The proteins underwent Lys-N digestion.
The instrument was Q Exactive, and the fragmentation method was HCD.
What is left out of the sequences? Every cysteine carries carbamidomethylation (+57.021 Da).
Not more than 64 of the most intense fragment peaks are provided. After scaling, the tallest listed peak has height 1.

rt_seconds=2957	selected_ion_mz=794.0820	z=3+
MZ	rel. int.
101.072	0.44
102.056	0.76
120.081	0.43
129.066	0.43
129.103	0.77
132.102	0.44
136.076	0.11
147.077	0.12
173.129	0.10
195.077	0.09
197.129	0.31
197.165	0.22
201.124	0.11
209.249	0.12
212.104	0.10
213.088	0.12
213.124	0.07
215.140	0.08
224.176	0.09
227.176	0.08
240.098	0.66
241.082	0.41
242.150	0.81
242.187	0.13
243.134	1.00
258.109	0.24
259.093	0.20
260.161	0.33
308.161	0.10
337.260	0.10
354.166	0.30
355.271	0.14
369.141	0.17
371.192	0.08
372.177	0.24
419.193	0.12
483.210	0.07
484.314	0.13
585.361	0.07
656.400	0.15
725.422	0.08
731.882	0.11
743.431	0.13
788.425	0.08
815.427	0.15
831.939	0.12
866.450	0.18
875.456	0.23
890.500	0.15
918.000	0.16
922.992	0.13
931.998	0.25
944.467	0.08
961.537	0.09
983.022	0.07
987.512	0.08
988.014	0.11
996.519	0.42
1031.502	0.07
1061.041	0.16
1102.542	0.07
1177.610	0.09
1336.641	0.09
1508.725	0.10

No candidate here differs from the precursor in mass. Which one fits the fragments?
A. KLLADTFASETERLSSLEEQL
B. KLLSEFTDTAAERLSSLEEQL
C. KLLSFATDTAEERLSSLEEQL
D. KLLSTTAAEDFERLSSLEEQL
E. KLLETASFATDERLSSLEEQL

KLLETASFATDERLSSLEEQL, option E.

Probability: 0.99
Fragment annotation: 101.072 imm Q, 102.056 imm E, 120.081 imm F, 132.102 y(1), 173.129 int. LS-28, 201.124 int. LS, 224.176 b(2)-18, 227.176 int. LL, 240.098 int. EQ-18, 241.082 int. EE-18, 242.150 y(2)-18, 242.187 b(2), 243.134 y(2)-17, 258.109 int. EQ, 259.093 int. EE, 260.161 y(2), 337.260 b(3)-18, 355.271 b(3), 371.192 y(3)-18, 372.177 y(3)-17, 484.314 b(4), 585.361 b(5), 656.400 b(6), 725.422 b(7)-18, 731.882 b(13)^2+, 743.431 b(7), 788.425 b(14)^2+, 831.939 b(15)^2+, 866.450 b(16)-18^2+, 875.456 b(16)^2+, 890.500 b(8), 922.992 b(17)-18^2+, 931.998 b(17)^2+, 961.537 b(9), 987.512 b(18)-18^2+, 988.014 b(18)-17^2+, 996.519 b(18)^2+, 1061.041 b(19)^2+, 1177.610 b(11)